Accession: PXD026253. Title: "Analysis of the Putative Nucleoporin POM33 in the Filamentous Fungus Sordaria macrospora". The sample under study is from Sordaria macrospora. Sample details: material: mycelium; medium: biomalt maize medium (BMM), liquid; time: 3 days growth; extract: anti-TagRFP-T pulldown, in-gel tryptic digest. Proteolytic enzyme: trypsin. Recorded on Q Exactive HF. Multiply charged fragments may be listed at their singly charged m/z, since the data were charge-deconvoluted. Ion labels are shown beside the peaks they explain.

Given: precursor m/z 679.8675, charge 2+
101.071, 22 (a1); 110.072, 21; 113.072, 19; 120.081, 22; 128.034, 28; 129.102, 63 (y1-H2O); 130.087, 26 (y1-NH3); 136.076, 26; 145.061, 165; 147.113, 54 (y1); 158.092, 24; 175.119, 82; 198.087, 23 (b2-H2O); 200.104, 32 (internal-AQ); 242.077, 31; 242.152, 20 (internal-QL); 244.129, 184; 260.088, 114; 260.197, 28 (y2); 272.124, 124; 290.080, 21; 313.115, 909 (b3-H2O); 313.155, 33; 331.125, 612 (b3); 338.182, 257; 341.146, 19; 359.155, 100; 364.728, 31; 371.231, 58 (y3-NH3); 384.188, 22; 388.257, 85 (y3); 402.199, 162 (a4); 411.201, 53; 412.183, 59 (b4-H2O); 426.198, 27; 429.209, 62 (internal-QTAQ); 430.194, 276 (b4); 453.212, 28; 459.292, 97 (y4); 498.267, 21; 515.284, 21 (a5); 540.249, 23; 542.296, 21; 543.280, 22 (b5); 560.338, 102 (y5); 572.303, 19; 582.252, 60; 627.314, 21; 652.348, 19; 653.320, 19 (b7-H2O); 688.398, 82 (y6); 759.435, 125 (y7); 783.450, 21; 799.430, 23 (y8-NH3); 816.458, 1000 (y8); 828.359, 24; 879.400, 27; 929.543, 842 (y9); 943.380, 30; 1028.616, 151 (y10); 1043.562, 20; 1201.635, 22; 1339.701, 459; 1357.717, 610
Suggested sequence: (+57.02)-ASDVIGAQTAQLK - fair, 65% or ASD(+57.02)VIGAQTAQLK - speculative, 10%
Observed mass: 1357.720 Da